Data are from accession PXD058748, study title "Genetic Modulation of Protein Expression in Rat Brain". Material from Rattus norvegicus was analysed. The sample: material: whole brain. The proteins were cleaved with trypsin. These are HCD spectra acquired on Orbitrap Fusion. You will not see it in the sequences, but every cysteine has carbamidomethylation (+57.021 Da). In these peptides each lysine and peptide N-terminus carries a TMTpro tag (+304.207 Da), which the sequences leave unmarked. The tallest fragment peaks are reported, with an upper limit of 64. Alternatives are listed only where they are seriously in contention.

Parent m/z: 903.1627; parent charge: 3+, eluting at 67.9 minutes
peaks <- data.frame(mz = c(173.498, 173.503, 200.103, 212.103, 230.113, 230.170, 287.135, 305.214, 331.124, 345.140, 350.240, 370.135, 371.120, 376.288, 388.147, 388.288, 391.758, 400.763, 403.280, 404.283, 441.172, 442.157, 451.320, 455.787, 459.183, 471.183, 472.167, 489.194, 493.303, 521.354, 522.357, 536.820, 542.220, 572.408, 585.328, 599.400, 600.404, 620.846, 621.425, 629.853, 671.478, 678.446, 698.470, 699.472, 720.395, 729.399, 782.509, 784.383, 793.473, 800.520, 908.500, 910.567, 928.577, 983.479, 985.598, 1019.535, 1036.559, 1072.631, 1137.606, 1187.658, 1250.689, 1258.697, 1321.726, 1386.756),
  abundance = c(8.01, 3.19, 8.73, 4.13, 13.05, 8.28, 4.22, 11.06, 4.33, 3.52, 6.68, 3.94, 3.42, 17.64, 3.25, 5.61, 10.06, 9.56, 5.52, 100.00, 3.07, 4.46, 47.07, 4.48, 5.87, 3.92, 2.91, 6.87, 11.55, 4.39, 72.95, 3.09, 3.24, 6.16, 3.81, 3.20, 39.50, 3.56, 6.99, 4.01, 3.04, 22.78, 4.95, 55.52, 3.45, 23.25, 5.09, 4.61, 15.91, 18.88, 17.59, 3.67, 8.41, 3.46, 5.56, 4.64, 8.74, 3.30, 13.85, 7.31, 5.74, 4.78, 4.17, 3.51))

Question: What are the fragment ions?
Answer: 451.320: y1 +K, 522.357: y2 +A, 621.425: y3 +V, 678.446: y4 +G, 793.473: y5 +D, 908.500: y6 +D, 1036.559: y7 +Q, 1137.606: y8 +T, 1250.689: y9 +L, 1321.726: y10 +A, 404.283: b1 +V, 600.404: b3 +PV, 699.472: b4 +V, 800.520: b5 +T, 928.577: b6 +Q, 985.598: b7 +G, 1072.631: b8 +S, 1187.658: b9 +D, 1258.697: b10 +A, 1386.756: b11 +Q, 1019.535: y7-NH3, 782.509: b5-H2O, 910.567: b6-H2O, 376.288: a1, 572.408: a3, 671.478: a4, 200.103: int. AQ, 212.103: int. TQ-H2O, 230.113: int. TQ, 287.135: int. TQG, 331.124: int. GSDA, 345.140: int. TQD, 388.147: int. QGSD, 305.214: cleaved tag

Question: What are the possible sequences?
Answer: VPVVTQGSDAQALTQDDGVAK (0.99)

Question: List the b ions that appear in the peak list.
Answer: b1, b3, b4, b5, b6, b7, b8, b9, b10 and b11.

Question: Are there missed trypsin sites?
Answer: No site was missed.

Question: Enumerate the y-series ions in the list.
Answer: y1, y2, y3, y4, y5, y6, y7, y8, y9 and y10.